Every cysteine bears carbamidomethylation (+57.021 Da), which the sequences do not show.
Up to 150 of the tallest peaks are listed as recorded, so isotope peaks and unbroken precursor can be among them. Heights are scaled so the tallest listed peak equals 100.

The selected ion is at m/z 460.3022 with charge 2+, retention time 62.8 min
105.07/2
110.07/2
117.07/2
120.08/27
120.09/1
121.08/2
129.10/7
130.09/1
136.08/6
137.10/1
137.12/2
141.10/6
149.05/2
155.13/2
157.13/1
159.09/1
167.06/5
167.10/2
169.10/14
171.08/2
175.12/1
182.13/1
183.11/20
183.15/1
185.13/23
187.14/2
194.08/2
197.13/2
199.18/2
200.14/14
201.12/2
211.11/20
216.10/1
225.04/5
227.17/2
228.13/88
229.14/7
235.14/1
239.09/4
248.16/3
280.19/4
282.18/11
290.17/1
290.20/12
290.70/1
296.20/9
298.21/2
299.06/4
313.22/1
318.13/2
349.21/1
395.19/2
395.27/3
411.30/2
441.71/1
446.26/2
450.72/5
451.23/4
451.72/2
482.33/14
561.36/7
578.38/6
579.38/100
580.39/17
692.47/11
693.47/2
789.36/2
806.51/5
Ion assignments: 185.13 y1, 298.21 y2, 411.30 y3, 482.33 y4, 579.38 y5, 290.20 y5^2+, 692.47 y6, 806.51 y7, 228.13 b2, 211.11 b2-NH3, 200.14 a2, 313.22 a3, 141.10 int PA-CO, 169.10 int PA, 199.18 int IL-CO, 227.17 int IL, 282.18 int IPA, 395.27 int IPAI, 229.14 b2 iso1, 290.70 y5^2+ iso1, 580.39 y5 iso1, 693.47 y6 iso1
Peptide matches:
* LNIPAILR[+10.0083] (99%)
Mods: a heavy SILAC label on R8
Formula: C36[13C]6H76N8[15N]4O10
Precursor mass error: +0.9 ppm
Bond coverage: 7 of 7
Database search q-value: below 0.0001
From protein: PHD finger protein 14 (PHF14, O94880)
Taxon: Homo sapiens
Observed mass: 918.590 Da
Order not fixed by the main ion series: none

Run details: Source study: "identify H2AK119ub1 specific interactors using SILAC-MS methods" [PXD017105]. The sample was taken from Homo sapiens. Experimental condition: strain: HEK293T; material: nuclear extract pull-down; extract: mononucleosome pull-down, in-gel digest; bait: H2AK119ub1 mononucleosome and unmodified H2A mononucleosome mixed. The proteins were cleaved with trypsin. Instrument: Q Exactive (fragmentation by HCD).